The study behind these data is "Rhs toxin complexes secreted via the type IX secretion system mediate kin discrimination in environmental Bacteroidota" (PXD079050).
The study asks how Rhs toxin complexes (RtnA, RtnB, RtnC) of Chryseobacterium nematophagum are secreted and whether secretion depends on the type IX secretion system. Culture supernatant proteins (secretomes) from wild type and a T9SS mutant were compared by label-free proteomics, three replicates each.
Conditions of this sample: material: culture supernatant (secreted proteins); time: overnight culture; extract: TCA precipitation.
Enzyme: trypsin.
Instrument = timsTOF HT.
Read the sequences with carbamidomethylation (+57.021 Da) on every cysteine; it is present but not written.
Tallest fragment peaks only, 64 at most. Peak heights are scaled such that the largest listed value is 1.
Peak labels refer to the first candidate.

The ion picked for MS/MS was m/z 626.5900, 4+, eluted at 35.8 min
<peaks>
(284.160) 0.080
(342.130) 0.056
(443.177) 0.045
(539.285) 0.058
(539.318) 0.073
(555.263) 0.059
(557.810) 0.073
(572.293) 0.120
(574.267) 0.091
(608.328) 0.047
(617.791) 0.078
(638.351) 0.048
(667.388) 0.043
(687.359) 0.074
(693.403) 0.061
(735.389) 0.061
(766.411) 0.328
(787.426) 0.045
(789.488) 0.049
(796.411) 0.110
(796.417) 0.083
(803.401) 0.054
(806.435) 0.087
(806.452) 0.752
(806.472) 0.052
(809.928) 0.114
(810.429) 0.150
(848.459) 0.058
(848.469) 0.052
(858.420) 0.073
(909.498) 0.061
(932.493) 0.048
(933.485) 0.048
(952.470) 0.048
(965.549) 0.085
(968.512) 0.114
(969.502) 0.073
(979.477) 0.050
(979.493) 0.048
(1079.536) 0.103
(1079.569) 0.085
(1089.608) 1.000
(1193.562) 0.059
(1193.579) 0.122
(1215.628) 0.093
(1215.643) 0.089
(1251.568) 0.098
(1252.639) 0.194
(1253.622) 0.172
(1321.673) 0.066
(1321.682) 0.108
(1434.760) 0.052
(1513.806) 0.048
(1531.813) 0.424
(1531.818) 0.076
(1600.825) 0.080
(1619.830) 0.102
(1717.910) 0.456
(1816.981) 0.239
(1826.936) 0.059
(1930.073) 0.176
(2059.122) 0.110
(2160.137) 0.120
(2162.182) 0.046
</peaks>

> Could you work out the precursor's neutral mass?
The m/z less the proton mass (1.00728), all multiplied by 4, is 2502.331 Da.

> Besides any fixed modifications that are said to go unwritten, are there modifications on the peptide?
None.

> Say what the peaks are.
y4 (539.318); y6 (796.417); y9 (1079.536); y11 (1193.579); y12 (1321.673); y13 (1434.760); y14 (1531.813); y14(2+) (766.411); y15(2+) (809.928); y16 (1717.910); y17 (1816.981); y18 (1930.073); y18(2+) (965.549); y19 (2059.122); y20 (2160.137); b5 (574.267); b6 (687.359); y14-H2O (1513.806); y15-H2O (1600.825); internal-VSP (284.160); y15(2+) M+1 (810.429)

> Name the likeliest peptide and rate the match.
LTETELVVSPLKGGPADEQTYKK (99%)

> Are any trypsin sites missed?
Missed cleavages: 2; C-terminal to K12 and K22.

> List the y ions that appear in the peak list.
y4, y6, y9, y11, y12, y13, y14, y15, y16, y17, y18, y19 and y20.